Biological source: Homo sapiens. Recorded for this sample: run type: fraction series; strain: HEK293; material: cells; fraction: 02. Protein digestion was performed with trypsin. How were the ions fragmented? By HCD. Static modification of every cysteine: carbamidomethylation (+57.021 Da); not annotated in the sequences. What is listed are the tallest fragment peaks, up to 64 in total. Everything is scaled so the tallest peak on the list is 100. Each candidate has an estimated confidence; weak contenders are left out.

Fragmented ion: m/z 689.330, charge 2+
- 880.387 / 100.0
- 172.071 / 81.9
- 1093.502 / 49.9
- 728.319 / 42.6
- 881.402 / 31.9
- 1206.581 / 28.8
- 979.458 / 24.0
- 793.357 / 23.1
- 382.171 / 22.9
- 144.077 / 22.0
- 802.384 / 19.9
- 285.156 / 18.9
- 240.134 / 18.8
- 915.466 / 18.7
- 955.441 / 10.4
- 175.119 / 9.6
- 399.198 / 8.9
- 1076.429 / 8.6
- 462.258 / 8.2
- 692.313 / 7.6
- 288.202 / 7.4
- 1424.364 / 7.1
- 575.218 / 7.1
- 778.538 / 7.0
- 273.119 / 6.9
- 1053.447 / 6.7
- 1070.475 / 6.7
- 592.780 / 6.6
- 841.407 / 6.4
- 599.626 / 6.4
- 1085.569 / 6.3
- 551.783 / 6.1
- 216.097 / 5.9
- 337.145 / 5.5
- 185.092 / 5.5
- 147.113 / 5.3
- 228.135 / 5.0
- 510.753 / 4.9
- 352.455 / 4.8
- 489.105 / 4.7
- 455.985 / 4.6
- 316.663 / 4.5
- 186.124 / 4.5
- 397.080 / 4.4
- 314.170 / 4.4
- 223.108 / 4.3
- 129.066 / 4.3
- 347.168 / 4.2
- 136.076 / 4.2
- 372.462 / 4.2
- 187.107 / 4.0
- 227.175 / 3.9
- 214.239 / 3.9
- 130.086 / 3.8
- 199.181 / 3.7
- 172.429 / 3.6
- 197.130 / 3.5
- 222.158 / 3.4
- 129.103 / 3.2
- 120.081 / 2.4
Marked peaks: 129.10 (y1-18), 130.09 (y1-17), 144.08 (a1), 147.11 (y1), 172.07 (b1), 187.11 (internal VS), 228.14 (internal IN), 285.16 (b2), 382.17 (b3-17), 399.20 (b3), 462.26 (y4), 692.31 (y6), 793.36 (y7), 880.39 (y8), 979.46 (y9), 1093.50 (y10), 1206.58 (y11)
What it could be:
  (carb)-QINVSTDDSEVK [high, 99%]
Elemental formula: C55H92N16O25
Calculated mass: 1376.6420 Da
Intensity explained: 55%
Protein match: U4/U6 small nuclear ribonucleoprotein Prp4 (PRPF4, O43172)
Residues: 98-109
Species: Homo sapiens